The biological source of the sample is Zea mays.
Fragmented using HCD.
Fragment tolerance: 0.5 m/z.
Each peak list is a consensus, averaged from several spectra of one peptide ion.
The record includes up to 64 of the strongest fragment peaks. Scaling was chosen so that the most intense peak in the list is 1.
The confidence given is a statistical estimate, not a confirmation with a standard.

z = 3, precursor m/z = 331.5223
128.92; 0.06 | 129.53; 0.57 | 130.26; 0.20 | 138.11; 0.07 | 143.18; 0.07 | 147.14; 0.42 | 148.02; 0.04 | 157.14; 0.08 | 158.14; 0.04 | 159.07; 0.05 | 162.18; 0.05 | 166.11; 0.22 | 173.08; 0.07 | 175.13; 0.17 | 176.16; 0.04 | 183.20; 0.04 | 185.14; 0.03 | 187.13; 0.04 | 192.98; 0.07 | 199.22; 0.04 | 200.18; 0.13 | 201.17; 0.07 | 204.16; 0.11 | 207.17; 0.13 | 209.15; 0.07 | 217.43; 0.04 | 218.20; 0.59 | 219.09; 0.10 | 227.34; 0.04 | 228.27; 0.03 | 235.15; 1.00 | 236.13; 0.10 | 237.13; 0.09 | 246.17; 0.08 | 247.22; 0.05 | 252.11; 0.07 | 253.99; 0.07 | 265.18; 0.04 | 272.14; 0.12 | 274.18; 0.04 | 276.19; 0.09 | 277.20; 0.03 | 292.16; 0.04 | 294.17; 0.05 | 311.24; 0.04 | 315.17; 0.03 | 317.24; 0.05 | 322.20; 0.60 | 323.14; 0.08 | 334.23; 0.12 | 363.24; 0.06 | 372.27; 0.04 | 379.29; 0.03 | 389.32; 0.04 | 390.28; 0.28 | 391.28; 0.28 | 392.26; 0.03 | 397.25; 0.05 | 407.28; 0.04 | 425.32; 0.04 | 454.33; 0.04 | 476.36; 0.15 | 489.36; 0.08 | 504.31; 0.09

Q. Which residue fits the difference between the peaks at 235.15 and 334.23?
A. The two peaks differ by 99.08; this matches valine (V), residue mass 99.07.

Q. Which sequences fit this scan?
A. PHVGIVGDAK, 0.99

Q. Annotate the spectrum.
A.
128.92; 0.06 ? | 129.53; 0.57 ? | 130.26; 0.20 ? | 138.11; 0.07 ? | 143.18; 0.07 ? | 147.14; 0.42 y1 | 148.02; 0.04 ? | 157.14; 0.08 ? | 158.14; 0.04 ? | 159.07; 0.05 ? | 162.18; 0.05 ? | 166.11; 0.22 ? | 173.08; 0.07 ? | 175.13; 0.17 ? | 176.16; 0.04 ? | 183.20; 0.04 ? | 185.14; 0.03 ? | 187.13; 0.04 ? | 192.98; 0.07 ? | 199.22; 0.04 ? | 200.18; 0.13 y2-H2O | 201.17; 0.07 ? | 204.16; 0.11 ? | 207.17; 0.13 a2 | 209.15; 0.07 ? | 217.43; 0.04 ? | 218.20; 0.59 y2 | 219.09; 0.10 ? | 227.34; 0.04 ? | 228.27; 0.03 ? | 235.15; 1.00 b2 | 236.13; 0.10 ? | 237.13; 0.09 ? | 246.17; 0.08 ? | 247.22; 0.05 ? | 252.11; 0.07 ? | 253.99; 0.07 ? | 265.18; 0.04 ? | 272.14; 0.12 ? | 274.18; 0.04 ? | 276.19; 0.09 ? | 277.20; 0.03 ? | 292.16; 0.04 ? | 294.17; 0.05 ? | 311.24; 0.04 ? | 315.17; 0.03 ? | 317.24; 0.05 ? | 322.20; 0.60 ? | 323.14; 0.08 ? | 334.23; 0.12 b3 | 363.24; 0.06 ? | 372.27; 0.04 y4-H2O | 379.29; 0.03 ? | 389.32; 0.04 ? | 390.28; 0.28 y4 | 391.28; 0.28 ? | 392.26; 0.03 ? | 397.25; 0.05 ? | 407.28; 0.04 ? | 425.32; 0.04 ? | 454.33; 0.04 ? | 476.36; 0.15 ? | 489.36; 0.08 y5 | 504.31; 0.09 b5

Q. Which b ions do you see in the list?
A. b2, b3 and b5.

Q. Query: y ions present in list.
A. y1, y2, y4 and y5.

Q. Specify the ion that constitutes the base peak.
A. For m/z 235.15, the assignment is b2: the first 2 residues (PH), charge 1+.